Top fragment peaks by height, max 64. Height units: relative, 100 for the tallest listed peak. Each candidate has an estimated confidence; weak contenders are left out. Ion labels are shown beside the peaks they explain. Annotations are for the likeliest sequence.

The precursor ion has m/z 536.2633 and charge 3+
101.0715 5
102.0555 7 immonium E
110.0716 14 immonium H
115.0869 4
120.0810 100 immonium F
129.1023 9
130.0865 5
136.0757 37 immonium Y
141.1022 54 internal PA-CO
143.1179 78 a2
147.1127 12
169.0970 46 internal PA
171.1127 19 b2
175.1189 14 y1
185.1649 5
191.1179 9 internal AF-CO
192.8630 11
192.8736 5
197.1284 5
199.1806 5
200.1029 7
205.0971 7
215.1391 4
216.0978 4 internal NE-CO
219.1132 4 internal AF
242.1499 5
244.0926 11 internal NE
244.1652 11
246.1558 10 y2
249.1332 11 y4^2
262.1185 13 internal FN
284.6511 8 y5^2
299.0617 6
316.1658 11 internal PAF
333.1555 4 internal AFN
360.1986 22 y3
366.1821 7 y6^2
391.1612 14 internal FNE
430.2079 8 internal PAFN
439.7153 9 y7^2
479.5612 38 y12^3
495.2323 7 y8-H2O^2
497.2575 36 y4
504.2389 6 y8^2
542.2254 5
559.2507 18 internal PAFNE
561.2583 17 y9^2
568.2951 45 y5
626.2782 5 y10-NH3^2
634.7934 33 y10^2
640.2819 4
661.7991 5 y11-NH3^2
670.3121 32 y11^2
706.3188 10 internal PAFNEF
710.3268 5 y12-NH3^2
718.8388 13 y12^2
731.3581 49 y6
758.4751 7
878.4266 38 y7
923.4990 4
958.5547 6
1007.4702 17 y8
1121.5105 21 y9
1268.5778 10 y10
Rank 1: GLPAFNEFYAHNAR [firm]
Elemental formula: C74H103N21O20; Mass error: -0.5 ppm; Explained intensity: 88%; Backbone bonds with an ion: 12 of 13; Source protein: Mucin-5B (MUC5B, Q9HC84); Protein positions: 212-225; Protein's organism: Homo sapiens; Measured neutral mass: 1605.768 Da; Residues whose order the peaks leave open: G1-L2

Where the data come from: Sample origin: Homo sapiens. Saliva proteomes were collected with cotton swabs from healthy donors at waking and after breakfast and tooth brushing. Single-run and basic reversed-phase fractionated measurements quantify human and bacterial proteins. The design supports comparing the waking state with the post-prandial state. Conditions of this sample: material: saliva; clinical group: healthy; fraction: 8. Fragmentation technique: HCD.